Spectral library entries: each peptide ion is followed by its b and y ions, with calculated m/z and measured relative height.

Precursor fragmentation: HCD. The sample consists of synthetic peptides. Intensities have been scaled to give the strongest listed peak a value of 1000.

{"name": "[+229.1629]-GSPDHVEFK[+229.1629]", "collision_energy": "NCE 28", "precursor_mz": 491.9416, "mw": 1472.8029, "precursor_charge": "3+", "masses": [362.185, 374.224, 376.276, 411.719, 444.761, 476.240, 523.344, 549.775, 586.303, 652.387, 723.362, 751.455], "heights": [1000, 20, 120, 290, 80, 290, 320, 30, 430, 630, 120, 180], "label": ["b5 2+", "b2", "y1", "b6 2+", "y5 2+", "b7 2+", "y2", "b8 2+", "b4", "y3", "b5", "y4"]}

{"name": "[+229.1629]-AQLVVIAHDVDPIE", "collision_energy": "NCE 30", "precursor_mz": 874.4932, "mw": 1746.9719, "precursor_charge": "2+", "masses": [261.145, 301.207, 358.197, 429.266, 473.224, 531.337, 542.350, 588.851, 638.385, 641.418, 695.898, 740.487, 744.425, 800.967, 824.378, 853.571, 895.416, 924.608, 1061.667, 1176.694, 1275.762, 1390.789], "heights": [20, 20, 180, 20, 50, 60, 40, 510, 170, 110, 1000, 160, 120, 110, 30, 150, 20, 170, 20, 30, 10, 50], "label": ["y2", "b1", "y3", "b2", "y4", "b8 2+", "b3", "b9 2+", "b10 2+", "b4", "b11 2+", "b5", "b12 2+", "b13 2+", "y7", "b6", "y8", "b7", "b8", "b9", "b10", "b11"]}

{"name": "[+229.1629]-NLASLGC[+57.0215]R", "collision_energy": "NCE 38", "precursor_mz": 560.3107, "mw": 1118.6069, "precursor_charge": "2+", "masses": [175.119, 335.150, 344.213, 392.171, 457.297, 505.255, 528.334, 592.287, 615.366, 663.324, 728.450, 776.408, 785.472], "heights": [750, 60, 780, 130, 530, 120, 680, 270, 1000, 540, 370, 430, 560], "label": ["y1", "y2", "b1", "y3", "b2", "y4", "b3", "y5", "b4", "y6", "b5", "y7", "b6"]}

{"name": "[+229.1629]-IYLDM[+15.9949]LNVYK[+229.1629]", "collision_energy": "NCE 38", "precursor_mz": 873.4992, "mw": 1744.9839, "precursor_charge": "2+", "masses": [343.254, 376.276, 506.318, 539.339, 619.402, 638.407, 734.429, 752.450, 865.534, 881.464, 994.548, 1012.570, 1108.591, 1127.597, 1207.659], "heights": [1000, 620, 570, 570, 220, 190, 600, 210, 110, 40, 20, 20, 30, 20, 20], "label": ["b1", "y1", "b2", "y2", "b3", "y3", "b4", "y4", "y5", "b5", "b6", "y6", "b7", "y7", "b8"]}

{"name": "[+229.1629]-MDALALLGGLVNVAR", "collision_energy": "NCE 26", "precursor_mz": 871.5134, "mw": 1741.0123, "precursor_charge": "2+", "masses": [175.119, 246.156, 345.224, 361.211, 459.267, 476.238, 547.275, 558.336, 660.359, 671.420, 728.441, 731.396, 785.463, 844.480, 898.547, 957.564, 1011.631, 1014.586, 1071.607, 1082.668, 1184.691, 1195.752, 1266.789, 1283.760, 1381.816, 1397.802, 1496.871, 1567.908], "heights": [270, 80, 40, 280, 90, 1000, 280, 60, 470, 40, 160, 410, 630, 480, 380, 460, 260, 100, 60, 300, 70, 120, 400, 80, 130, 20, 20, 70], "label": ["y1", "y2", "y3", "b1", "y4", "b2", "b3", "y5", "b4", "y6", "y7", "b5", "y8", "b6", "y9", "b7", "y10", "b8", "b9", "y11", "b10", "y12", "y13", "b11", "y14", "b12", "b13", "b14"]}

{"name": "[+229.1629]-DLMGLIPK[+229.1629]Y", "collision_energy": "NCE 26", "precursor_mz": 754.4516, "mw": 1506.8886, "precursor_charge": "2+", "masses": [345.197, 458.281, 589.322, 636.392, 646.343, 663.915, 749.476, 759.427, 862.560, 872.511, 919.581, 1050.622, 1163.706], "heights": [130, 180, 250, 1000, 80, 330, 240, 450, 60, 910, 250, 200, 130], "label": ["b1", "b2", "b3", "y3", "b4", "b8 2+", "y4", "b5", "y5", "b6", "y6", "y7", "y8"]}

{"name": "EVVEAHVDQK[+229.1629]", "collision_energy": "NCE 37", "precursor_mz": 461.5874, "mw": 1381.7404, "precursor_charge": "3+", "masses": [229.118, 376.276, 428.248, 463.766, 504.334, 528.288, 577.822, 619.361, 627.356, 718.430, 855.489, 926.526], "heights": [190, 320, 540, 190, 590, 190, 130, 1000, 10, 750, 70, 40], "label": ["b2", "y1", "y5 2+", "y6 2+", "y2", "y7 2+", "y8 2+", "y3", "y9 2+", "y4", "y5", "y6"]}